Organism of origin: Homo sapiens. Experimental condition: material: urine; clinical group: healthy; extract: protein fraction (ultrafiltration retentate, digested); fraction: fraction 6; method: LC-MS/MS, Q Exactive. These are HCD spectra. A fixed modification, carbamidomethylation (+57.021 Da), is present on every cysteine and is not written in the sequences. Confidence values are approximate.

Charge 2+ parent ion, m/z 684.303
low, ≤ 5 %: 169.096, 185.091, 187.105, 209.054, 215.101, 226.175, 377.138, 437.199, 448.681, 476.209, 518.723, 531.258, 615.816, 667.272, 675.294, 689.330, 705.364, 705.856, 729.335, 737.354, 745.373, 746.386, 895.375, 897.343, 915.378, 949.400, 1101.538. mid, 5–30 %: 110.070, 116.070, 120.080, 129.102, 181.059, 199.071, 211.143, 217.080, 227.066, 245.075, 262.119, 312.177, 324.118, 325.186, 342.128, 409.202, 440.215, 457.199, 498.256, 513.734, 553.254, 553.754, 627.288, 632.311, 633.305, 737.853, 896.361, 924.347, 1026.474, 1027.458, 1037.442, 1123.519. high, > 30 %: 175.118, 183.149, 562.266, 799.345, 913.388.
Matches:
- EDPINDGEWHR (firm)
Modifications: none | Calculated monoisotopic mass: 1366.5902 Da | Matched intensity: 77% | Bond coverage: 7 of 10 | Protein match: Basement membrane-specific heparan sulfate proteoglycan core protein (HSPG2, P98160) | Neutral mass: 1366.591 Da | Order taken from the database: E1-D2, D6-E8
Identified fragments: imm H at 110.070, y1 at 175.118, internal-PI-CO at 183.149, internal-PI at 211.143, a2 at 217.080, b2-H2O at 227.066, b2 at 245.075, y2 at 312.177, b3-H2O at 324.118, internal-PIN at 325.186, b3 at 342.128, b4-H2O at 437.199, internal-DPIN at 440.215, y7-NH3++ at 448.681, y7++ at 457.199, y3 at 498.256, y8++ at 513.734, y9-H2O++ at 553.254, y9-NH3++ at 553.754, y9++ at 562.266, precursor-H2O++ at 675.294, y6 at 799.345, y7-H2O at 895.375, y7-NH3 at 896.361, y7 at 913.388, y8 at 1026.474, y9 at 1123.519